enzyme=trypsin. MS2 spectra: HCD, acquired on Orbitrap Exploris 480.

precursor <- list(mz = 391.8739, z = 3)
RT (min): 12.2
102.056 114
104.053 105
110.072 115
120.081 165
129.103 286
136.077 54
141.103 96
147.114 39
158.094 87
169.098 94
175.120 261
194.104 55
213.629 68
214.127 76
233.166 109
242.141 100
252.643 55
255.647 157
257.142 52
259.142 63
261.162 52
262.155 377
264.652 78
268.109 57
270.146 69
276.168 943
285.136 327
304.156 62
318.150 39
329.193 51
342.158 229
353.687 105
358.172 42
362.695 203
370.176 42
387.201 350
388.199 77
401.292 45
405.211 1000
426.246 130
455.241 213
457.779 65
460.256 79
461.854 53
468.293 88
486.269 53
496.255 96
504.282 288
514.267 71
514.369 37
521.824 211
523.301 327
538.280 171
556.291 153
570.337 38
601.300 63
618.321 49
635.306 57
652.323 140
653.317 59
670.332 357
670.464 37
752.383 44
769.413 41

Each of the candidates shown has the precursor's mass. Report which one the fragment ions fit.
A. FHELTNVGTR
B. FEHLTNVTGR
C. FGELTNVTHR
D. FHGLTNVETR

D; FHGLTNVETR.

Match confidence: secure, 99%
Fragment ions:
| m/z | ion |
|---|---|
| 175.120 | y1 +R |
| 276.168 | y2 +T |
| 405.211 | y3 +E |
| 504.282 | y4 +V |
| 252.643 | y4^2 |
| 618.321 | y5 +N |
| 285.136 | b2 +FH |
| 342.158 | b3 +G |
| 455.241 | b4 +L |
| 556.291 | b5 +T |
| 670.332 | b6 +N |
| 158.094 | y1-17 |
| 259.142 | y2-17 |
| 387.201 | y3-18 |
| 194.104 | y3-18^2 |
| 486.269 | y4-18 |
| 601.300 | y5-17 |
| 538.280 | b5-18 |
| 652.323 | b6-18 |
| 752.383 | b7-17 |
| 257.142 | a2 |
| 102.056 | imm(E) |
| 110.072 | imm(H) |
| 120.081 | imm(F) |